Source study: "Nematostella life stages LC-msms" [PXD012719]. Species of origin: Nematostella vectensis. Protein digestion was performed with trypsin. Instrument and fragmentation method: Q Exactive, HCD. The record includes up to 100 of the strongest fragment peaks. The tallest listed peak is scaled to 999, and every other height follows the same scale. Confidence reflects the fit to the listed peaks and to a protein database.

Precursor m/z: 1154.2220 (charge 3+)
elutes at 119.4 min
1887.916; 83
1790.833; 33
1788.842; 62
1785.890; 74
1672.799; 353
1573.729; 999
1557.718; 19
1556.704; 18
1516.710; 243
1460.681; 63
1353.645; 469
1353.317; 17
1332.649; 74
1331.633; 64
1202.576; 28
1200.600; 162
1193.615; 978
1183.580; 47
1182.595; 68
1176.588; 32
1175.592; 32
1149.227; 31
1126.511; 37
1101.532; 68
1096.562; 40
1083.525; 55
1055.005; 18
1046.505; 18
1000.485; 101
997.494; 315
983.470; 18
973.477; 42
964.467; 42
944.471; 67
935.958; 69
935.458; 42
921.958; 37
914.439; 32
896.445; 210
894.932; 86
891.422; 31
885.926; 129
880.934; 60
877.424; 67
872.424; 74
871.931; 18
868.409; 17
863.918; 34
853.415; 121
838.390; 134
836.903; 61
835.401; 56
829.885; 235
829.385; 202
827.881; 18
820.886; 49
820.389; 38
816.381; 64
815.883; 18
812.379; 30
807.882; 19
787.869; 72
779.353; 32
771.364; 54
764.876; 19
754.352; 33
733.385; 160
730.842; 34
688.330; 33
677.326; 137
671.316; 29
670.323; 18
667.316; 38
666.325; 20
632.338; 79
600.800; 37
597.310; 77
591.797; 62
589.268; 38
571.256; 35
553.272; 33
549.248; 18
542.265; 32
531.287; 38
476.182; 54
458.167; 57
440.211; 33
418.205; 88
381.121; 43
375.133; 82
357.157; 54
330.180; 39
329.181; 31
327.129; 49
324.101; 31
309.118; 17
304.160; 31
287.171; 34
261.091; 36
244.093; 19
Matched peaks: 244.093 int(EN), 261.091 int(ME), 287.171 b2, 304.160 y2, 324.101 int(YC(cam)), 329.181 int(NTL), 357.157 int(C(cam)PV), 375.133 int(MEN), 381.121 int(GYC(cam)), 418.205 y3, 440.211 y7-NH3 2+, 476.182 int(MENT), 531.287 y4, 542.265 b9-H2O 2+, 553.272 b4, 591.797 b10-H2O 2+, 597.310 y10 2+, 600.800 b10 2+, 632.338 y5, 666.325 b11 2+, 667.316 b5, 677.326 y11 2+, 730.842 b12 2+, 733.385 y6, 754.352 b6, 779.353 b13-NH3 2+, 787.869 b13 2+, 829.385 b14-H2O 2+, 829.885 b14-H2O 2+ M+1, 835.401 b7-H2O, 836.903 y14 2+, 838.390 b14 2+, 853.415 b7, 885.926 b15-H2O 2+, 894.932 b15 2+, 896.445 y7, 935.458 b16-H2O 2+, 935.958 b16-NH3 2+, 944.471 b16 2+, 964.467 b17-NH3 2+, 997.494 y8, 1000.485 b8, 1083.525 b9-H2O, 1096.562 y9, 1101.532 b9, 1176.588 y10-NH3, 1182.595 b10-H2O, 1183.580 b10-NH3, 1193.615 y10, 1200.600 b10, 1331.633 b11, 1353.645 y11, 1460.681 b12, 1516.710 y12, 1556.704 b13-H2O, 1557.718 b13-H2O M+1, 1573.729 y13, 1672.799 y14, 1785.890 y15, 1788.842 b15, 1887.916 b16
Ranked matches: {"(cam)-TKHENSVFTVMENTLVGYC(cam)PVTYTTLNER": "possible, 40%", "TK(cam)HENSVFTVMENTLVGYC(cam)PVTYTTLNER": "unlikely, 25%", "TKH(cam)ENSVFTVMENTLVGYC(cam)PVTYTTLNER": "unlikely, 5%", "something else": "unlikely, 30%"}
Localization is not certain.
Precursor neutral mass: 3459.644 Da